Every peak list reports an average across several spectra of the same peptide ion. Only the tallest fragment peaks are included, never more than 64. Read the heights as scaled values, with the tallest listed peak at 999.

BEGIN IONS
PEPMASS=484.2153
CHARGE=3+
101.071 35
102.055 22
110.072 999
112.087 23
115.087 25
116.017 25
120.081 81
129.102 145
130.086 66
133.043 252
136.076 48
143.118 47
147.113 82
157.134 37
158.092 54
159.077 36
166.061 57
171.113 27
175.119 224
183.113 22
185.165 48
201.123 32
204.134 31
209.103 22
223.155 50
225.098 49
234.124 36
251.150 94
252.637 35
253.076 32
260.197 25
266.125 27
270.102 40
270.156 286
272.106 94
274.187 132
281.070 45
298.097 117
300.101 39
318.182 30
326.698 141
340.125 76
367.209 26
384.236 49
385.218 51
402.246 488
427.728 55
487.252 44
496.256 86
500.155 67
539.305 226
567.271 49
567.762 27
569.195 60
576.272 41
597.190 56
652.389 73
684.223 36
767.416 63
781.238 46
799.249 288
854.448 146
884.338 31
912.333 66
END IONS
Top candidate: C[+39.9949]GVC[+57.0215]HSDLHQVR (very strong, 99%)
PTMs: cyclised carbamidomethylation on C1 and carbamidomethylation on C4 | Share of listed intensity explained: 82% | Cleavages seen: 9 of 11 | From protein: Aldehyde reductase YahK (yahK, P75691) | Location: 37-48 | Organism: Escherichia coli
Interpreted peaks: [(101.07, "imm. Q"), (110.07, "imm. H"), (112.09, "imm. R-NH3"), (116.02, "a1"), (133.04, "imm. C(cam)"), (158.09, "y1-NH3"), (175.12, "y1"), (223.16, "LH-CO internal"), (225.10, "HS internal"), (251.15, "LH internal"), (266.13, "HQ internal"), (270.10, "C[+57.0215]H-CO internal"), (270.16, "y4²⁺"), (272.11, "a3"), (274.19, "y2"), (298.10, "C[+57.0215]H internal"), (300.10, "b3"), (318.18, "y5-NH3²⁺"), (326.70, "y5²⁺"), (340.13, "HSD internal"), (384.24, "y3-H2O"), (385.22, "y3-NH3"), (402.25, "y3"), (427.73, "y7²⁺"), (487.25, "y8-H2O²⁺"), (496.26, "y8²⁺"), (500.16, "C[+57.0215]HSD internal"), (539.31, "y4"), (567.27, "y9-H2O²⁺"), (567.76, "y9-NH3²⁺"), (569.20, "a5"), (576.27, "y9²⁺"), (597.19, "b5"), (652.39, "y5"), (684.22, "b6"), (767.42, "y6"), (781.24, "b7-H2O"), (799.25, "b7"), (854.45, "y7"), (884.34, "a8"), (912.33, "b8")]

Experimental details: The analysed material came from Escherichia coli. The spectra were recorded with HCD fragmentation.